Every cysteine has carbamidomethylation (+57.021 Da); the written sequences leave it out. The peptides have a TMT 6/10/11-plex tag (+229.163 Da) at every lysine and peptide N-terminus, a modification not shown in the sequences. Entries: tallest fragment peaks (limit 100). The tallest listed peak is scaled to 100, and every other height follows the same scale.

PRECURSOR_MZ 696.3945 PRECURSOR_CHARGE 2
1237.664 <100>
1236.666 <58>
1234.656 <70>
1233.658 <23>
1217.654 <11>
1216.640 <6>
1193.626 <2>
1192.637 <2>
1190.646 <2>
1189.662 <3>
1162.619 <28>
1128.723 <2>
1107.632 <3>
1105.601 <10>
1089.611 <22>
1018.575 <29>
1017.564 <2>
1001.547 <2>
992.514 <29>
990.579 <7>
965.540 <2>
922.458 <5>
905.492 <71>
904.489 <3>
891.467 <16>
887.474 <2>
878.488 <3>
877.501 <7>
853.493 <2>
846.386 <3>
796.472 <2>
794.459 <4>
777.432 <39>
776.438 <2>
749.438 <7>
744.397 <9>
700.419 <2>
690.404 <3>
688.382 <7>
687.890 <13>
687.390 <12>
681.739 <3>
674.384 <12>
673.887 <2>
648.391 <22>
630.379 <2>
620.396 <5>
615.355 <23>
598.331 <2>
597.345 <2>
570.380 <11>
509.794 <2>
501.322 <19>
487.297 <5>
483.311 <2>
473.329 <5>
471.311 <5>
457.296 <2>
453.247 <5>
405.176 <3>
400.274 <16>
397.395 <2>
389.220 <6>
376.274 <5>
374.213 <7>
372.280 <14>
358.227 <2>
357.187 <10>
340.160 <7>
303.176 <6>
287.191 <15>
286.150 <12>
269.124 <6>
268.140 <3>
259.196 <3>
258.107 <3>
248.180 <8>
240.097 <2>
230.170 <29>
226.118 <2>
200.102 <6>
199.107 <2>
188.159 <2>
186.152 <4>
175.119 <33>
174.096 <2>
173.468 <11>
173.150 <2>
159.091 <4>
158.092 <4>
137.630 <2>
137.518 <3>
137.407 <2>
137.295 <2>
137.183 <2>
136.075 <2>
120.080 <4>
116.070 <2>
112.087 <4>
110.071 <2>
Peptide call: GLTFEQIAQR (confidence 0.99)
Mods: only the fixed ones
Chemical formula: C59[13C]4H103N16[15N]O18
Error: -1.9 ppm
Backbone bonds with an ion: 9 of 9
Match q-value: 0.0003
Species: Chaetomium thermophilum
Observed mass: 1390.774 Da
Order not fixed by the main ion series: none
Peak annotations:
* 112.087 = imm. R-17
* 120.080 = imm. F
* 158.092 = y(1)-17
* 175.119 = y(1)
* 200.102 = int(AQ)
* 230.170 = intact tag
* 240.097 = int(EQ-18)
* 258.107 = int(EQ)
* 259.196 = a(1)
* 286.150 = y(2)-17
* 287.191 = b(1)
* 303.176 = y(2)
* 357.187 = y(3)-17
* 372.280 = a(2)
* 374.213 = y(3)
* 400.274 = b(2)
* 405.176 = int(FEQ)
* 473.329 = a(3)
* 483.311 = b(3)-18
* 487.297 = y(4)
* 501.322 = b(3)
* 598.331 = y(5)-17
* 615.355 = y(5)
* 620.396 = a(4)
* 630.379 = b(4)-18
* 648.391 = b(4)
* 687.390 = precursor-18^2+
* 687.890 = precursor-18^2+ isotope
* 744.397 = y(6)
* 749.438 = a(5)
* 777.432 = b(5)
* 877.501 = a(6)
* 887.474 = b(6)-18
* 891.467 = y(7)
* 905.492 = b(6)
* 990.579 = a(7)
* 992.514 = y(8)
* 1001.547 = b(7)-17
* 1018.575 = b(7)
* 1089.611 = b(8)
* 1105.601 = y(9)

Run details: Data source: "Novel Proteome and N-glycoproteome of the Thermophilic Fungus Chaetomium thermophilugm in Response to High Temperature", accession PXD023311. The sample under study is from Thermochaetoides thermophila. Sample details: strain: CGMCC 3.17990; material: mycelium; medium: CCM medium; time: 3 days growth; temperature: 30, 50 and 55 °C mixed in one TMT set; fraction: 13. Digestion of the proteins employed trypsin. Tandem mass spectra were obtained on Q Exactive Plus by means of HCD fragmentation.